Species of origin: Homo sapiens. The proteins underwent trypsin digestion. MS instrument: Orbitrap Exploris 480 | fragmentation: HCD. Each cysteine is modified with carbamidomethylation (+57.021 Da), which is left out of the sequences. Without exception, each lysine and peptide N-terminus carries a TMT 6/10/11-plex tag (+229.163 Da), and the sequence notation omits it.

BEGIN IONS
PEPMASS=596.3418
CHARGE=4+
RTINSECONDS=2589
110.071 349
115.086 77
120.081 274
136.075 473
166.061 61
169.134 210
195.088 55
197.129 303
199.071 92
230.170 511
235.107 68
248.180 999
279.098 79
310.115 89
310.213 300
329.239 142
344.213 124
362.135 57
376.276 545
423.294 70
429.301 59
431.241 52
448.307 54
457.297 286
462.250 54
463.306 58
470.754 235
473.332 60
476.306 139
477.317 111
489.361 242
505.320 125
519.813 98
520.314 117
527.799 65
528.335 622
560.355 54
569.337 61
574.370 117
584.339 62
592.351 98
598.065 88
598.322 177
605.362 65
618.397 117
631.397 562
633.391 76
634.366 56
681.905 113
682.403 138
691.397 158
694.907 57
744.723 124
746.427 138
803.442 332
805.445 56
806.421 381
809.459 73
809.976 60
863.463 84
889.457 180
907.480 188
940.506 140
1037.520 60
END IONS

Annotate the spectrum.
ion	m/z
y1+	376.276
y2+	477.317
y3+	574.370
y4+	631.397
y5+	746.427
y6+	803.442
y7+	940.506
y7++	470.754
y11++	681.905
b1+	344.213
b2+	457.297
b3+	528.335
b4+	691.397
b5+	806.421
b6+	907.480
y7-NH3++	462.250
b6-H2O+	889.457
b13-H2O++	809.976
a2+	429.301
int(PV-CO)	169.134
int(HG)	195.088
int(PV)	197.129
int(AY)	235.107
int(YD)	279.098
int(HGN(+0.98))	310.115
int(LPV)	310.213
int(LPVL)	423.294
int(VLIH)	463.306
int(PVLIH)	560.355
imm(H)	110.071
imm(Y)	136.075
whole tag	230.170
y11++ 13C	682.403

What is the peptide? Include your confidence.
NLAYDTLPVLIHGN(+0.98)GPTK, near certain

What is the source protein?
Procollagen-lysine,2-oxoglutarate 5-dioxygenase 1 (PLOD1, Q02809), residues 230 to 247.

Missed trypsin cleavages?
It has none.

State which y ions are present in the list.
y1, y2, y3, y4, y5, y6, y7 and y11.